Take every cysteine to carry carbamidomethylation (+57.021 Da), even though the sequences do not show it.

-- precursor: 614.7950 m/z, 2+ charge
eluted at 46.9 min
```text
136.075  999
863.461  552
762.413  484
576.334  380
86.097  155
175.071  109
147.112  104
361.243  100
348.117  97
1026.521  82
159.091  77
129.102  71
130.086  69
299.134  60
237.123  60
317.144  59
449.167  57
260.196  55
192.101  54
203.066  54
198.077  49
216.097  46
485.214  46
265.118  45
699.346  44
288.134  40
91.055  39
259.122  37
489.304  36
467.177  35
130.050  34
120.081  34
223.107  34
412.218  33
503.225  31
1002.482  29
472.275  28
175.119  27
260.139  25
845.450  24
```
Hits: {"DSYTWSQTIK": "99%"}
Mods: none
Calculated mass: 1227.5772 Da
Bonds covered: 8 of 9
Source protein: Nuclear movement protein related (A0A3Q0KLF0)
Order not fixed by the main ion series: D1-S2
Peak assignments: 147.112 y1 | 260.196 y2 | 361.243 y3 | 489.304 y4 | 576.334 y5 | 762.413 y6 | 863.461 y7 | 1026.521 y8 | 203.066 b2 | 467.177 b4 | 129.102 y1-H2O | 130.086 y1-NH3 | 472.275 y4-NH3 | 845.450 y7-H2O | 348.117 b3-H2O | 449.167 b4-H2O | 175.071 a2 | 216.097 int SQ | 237.123 int YT-CO | 260.139 int TW-CO | 265.118 int YT | 288.134 int TW | 299.134 int SQT-H2O | 317.144 int SQT | 503.225 int TWSQ | 86.097 imm(L/I) | 136.075 imm(Y) | 159.091 imm(W)

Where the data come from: The sample was taken from Schistosoma mansoni. Sample details: material: esophageal fragment of adult worm; time: adult, 45 days after mouse infection. Protein cleavage by trypsin. Which instrument? Q Exactive HF.